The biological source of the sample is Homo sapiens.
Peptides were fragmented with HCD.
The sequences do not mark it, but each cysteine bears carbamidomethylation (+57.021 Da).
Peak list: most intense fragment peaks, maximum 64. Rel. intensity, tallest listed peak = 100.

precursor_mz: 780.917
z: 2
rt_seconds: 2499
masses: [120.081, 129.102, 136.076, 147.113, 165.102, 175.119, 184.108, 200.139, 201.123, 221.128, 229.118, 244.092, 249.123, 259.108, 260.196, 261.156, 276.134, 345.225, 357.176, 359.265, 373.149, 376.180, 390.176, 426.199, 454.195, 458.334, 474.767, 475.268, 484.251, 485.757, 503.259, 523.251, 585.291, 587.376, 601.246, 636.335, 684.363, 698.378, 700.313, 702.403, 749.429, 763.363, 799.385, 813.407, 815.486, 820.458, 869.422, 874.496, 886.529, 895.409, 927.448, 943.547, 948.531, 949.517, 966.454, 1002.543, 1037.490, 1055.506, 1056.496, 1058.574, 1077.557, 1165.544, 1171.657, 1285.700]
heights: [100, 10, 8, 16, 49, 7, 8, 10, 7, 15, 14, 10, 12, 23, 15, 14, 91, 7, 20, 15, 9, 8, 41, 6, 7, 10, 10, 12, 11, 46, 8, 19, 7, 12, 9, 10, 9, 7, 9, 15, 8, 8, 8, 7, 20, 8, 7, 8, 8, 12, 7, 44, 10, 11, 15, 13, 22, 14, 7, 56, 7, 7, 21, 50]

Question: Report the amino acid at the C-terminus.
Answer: Lysine, i.e. K.

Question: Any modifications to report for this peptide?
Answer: None.

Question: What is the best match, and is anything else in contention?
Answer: FQNLDGALDEVVLK (prob. 99%)

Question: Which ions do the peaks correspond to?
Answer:
120.081  imm(F)
129.102  y1-H2O
147.113  y1
201.123  internal LD-CO
229.118  internal LD
244.092  internal DGA
259.108  b2-NH3
260.196  y2
276.134  b2
357.176  internal LDGA
359.265  y3
373.149  b3-NH3
390.176  b3
458.334  y4
475.268  a4
503.259  b4
587.376  y5
698.378  y13-H2O 2+
702.403  y6
815.486  y7
886.529  y8
943.547  y9
1058.574  y10
1171.657  y11
1285.700  y12